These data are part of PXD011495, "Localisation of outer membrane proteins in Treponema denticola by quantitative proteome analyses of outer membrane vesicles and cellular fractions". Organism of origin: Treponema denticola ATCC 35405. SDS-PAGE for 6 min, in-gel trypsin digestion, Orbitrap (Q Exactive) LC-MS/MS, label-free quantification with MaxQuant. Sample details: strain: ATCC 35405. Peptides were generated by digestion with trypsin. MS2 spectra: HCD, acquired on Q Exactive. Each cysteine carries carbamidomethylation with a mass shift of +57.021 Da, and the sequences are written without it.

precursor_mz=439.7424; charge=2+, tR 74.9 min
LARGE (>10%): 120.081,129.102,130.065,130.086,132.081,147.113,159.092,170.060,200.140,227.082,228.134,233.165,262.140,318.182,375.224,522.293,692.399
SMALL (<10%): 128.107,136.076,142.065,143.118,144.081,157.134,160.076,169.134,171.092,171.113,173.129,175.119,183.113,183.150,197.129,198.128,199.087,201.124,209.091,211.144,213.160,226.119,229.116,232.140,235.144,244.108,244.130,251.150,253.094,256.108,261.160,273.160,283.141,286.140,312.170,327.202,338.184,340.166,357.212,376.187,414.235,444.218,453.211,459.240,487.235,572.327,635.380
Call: WGLFLDK
Confidence: high, 99%
Lower-ranked matches: none close
PTMs: none; Mass error: +0.5 ppm; Organism: Treponema denticola; Observed mass: 877.470 Da
Assigned peaks:
120.081: imm. F
129.102: y1-18
130.086: y1-17
147.113: y1
159.092: imm. W
244.108: b2
244.130: y2-18
262.140: y2
318.182: internal-GLF
357.212: y3-18
375.224: y3
376.187: internal-FLD
522.293: y4
635.380: y5
692.399: y6